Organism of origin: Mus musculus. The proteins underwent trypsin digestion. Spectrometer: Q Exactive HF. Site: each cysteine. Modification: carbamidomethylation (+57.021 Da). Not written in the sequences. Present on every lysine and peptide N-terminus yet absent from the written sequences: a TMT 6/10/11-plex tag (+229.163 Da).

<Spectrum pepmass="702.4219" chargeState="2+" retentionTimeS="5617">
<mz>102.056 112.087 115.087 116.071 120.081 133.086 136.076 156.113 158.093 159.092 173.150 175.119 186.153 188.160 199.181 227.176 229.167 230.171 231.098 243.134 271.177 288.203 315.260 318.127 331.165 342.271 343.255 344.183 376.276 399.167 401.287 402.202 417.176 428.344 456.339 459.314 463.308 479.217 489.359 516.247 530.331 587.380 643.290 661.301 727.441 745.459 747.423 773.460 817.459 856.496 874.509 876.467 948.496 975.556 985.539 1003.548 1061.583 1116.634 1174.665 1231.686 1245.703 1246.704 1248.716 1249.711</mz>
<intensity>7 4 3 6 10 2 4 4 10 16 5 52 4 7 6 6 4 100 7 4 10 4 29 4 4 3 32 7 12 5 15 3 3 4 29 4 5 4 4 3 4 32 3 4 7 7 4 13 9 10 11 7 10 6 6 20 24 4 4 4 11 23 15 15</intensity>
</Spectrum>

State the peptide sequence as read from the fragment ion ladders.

The 2+ precursor ion, m/z 702.4219, has neutral mass 1402.829 Da.

For the y series, read from the C-terminus and start from water plus a proton (19.018):
y1 175.119: +156.101 = R
y2 288.203: +113.084 = L/I
y3 401.287: +113.084 = L/I
y4 530.331: +129.044 = E
y6 817.459: +287.128 = tentatively M + R, or T + W, order unknown
y7 948.496: +131.037 = M
y8 1061.583: +113.087 = L/I
Delta mass, final y ion to intact peptide (MH+): 342.25 = L/I with the terminal +229.16

b ladder from the N-terminus, baseline proton = 1.007:
b1 343.255: +342.248 = L/I with the terminal +229.16
b2 456.339: +113.084 = L/I
b3 587.380: +131.041 = M
b4 773.460: +186.080 = W
b5 874.509: +101.049 = T
b6 1003.548: +129.039 = E
b7 1116.634: +113.086 = L/I
Between the last b ion and the whole peptide (MH+ - H2O): 269.19 = tentatively L/I + R, order unknown

The matched peptide reads ILMWTELIR and has a calculated mass of 1402.821 Da. Note that the steps do not separate L from I.

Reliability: 0.99
Fragment assignments: 175.119 [y1 +R] | 288.203 [y2 +I] | 401.287 [y3 +L] | 530.331 [y4 +E] | 817.459 [y6 +WT] | 948.496 [y7 +M] | 1061.583 [y8 +L] | 343.255 [b1 +I] | 456.339 [b2 +L] | 587.380 [b3 +M] | 773.460 [b4 +W] | 874.509 [b5 +T] | 1003.548 [b6 +E] | 1116.634 [b7 +L] | 158.093 [y1-NH3] | 271.177 [y2-NH3] | 856.496 [b5-H2O] | 985.539 [b6-H2O] | 315.260 [a1] | 428.344 [a2] | 975.556 [a6] | 199.181 [int(LI-CO)] | 227.176 [int(LI)] | 231.098 [int(TE)] | 243.134 [int(EL)] | 318.127 [int(MW)] | 344.183 [int(TEL)] | 399.167 [int(WTE-H2O)] | 417.176 [int(WTE)] | 102.056 [immonium E] | 112.087 [immonium R-NH3] | 159.092 [immonium W] | 230.171 [whole tag]